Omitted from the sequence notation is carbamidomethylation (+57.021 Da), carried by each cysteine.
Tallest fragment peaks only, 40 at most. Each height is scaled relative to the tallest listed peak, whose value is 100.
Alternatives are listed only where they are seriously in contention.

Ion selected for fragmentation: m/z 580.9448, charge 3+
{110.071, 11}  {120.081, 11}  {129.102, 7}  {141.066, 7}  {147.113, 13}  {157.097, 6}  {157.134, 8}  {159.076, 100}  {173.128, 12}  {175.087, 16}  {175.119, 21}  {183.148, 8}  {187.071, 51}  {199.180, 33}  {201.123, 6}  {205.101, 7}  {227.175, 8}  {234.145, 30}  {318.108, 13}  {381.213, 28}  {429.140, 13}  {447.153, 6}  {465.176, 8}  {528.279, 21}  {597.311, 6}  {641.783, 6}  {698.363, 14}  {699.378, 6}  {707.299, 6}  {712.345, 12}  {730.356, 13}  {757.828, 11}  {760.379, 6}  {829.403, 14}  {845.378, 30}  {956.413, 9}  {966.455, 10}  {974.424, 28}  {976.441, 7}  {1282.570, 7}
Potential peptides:
* LLTMNSDHMTFFQR [99%]
Monoisotopic mass: 1739.8123 Da; Intensity explained: 25%; Backbone bonds with an ion: 8 of 13; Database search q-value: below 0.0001; From protein: glucuronosyltransferase (UGT1A6, A0AAA9T3U6); Taxon: Bos taurus; Neutral mass: 1739.813 Da; Stretches of unproven order: N5-D7, F11-Q13
Annotated peaks: 199.180 a2, 175.119 y1, 829.403 y6, 698.363 y5, 757.828 y12(2+), 110.071 imm(H), 120.081 imm(F), 966.455 y7, 227.175 b2, 1282.570 y10, 641.783 y10(2+), 707.299 y11(2+), 597.311 y4

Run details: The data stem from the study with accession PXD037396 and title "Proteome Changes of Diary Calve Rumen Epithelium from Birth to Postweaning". Organism: Bos taurus. Sample details: strain: Holstein; material: rumen epithelium. Peptides were produced with trypsin as the protease. Mass spectrometer Q Exactive HF, fragmentation HCD.